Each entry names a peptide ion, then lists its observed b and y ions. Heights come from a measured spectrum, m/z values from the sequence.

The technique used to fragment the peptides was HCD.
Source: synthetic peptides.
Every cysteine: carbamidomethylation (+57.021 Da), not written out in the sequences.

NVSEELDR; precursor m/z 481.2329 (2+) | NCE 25
175.119 3 y1; 214.119 26 b2;
290.146 2 y2; 301.151 2 b3;
403.230 3 y3; 424.211 2 y7^2;
532.273 6 y4; 661.315 9 y5;
748.347 100 y6; 847.416 1 y7

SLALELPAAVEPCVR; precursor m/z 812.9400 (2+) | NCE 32
175.119 7 y1; 201.123 10 b2;
272.160 16 b3; 385.245 7 b4;
499.758 5 y9^2; 514.287 10 b5;
531.271 15 y4; 556.300 2 y10^2;
627.371 3 b6; 660.313 6 y5;
759.382 9 y6; 830.419 6 y7;
901.456 5 y8; 998.509 100 y9;
1111.593 15 y10; 1240.635 10 y11;
1353.719 2 y12

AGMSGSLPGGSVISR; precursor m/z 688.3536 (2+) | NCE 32
175.119 2 y1; 260.106 2 b3;
262.151 2 y2; 347.138 2 b4;
375.235 1 y3; 386.719 6 y8^2;
404.160 1 b5; 491.192 2 b6;
604.276 2 b7; 618.357 2 y6;
675.378 5 y7; 772.431 100 y8;
885.515 8 y9; 972.547 6 y10;
1029.569 10 y11; 1116.601 7 y12

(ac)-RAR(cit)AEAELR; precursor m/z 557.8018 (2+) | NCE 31
175.119 33 y1; 199.119 11 b1;
288.203 100 y2; 349.683 2 b6^2;
488.283 14 y4; 617.325 10 y5;
627.321 11 b5; 688.362 20 y6;
698.358 4 b6; 827.401 54 b7;
916.485 7 y8; 940.485 10 b8

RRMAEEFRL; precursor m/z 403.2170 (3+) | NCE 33
132.102 39 y1; 157.108 27 b2^2;
218.139 5 y3^2; 222.629 5 b3^2;
258.147 6 b4^2; 288.203 11 y2;
322.668 33 b5^2; 387.190 100 b6^2;
435.271 64 y3; 460.724 27 b7^2;
564.314 55 y4; 693.357 29 y5;
764.394 17 y6; 895.434 10 y7;
920.441 5 b7

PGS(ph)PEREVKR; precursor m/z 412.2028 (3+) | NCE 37
155.081 22 b2; 175.119 100 y1;
303.214 10 y2; 322.080 16 b3;
344.217 24 y5^2; 402.282 14 y3;
408.738 6 y6^2; 457.264 85 y7^2;
531.325 20 y4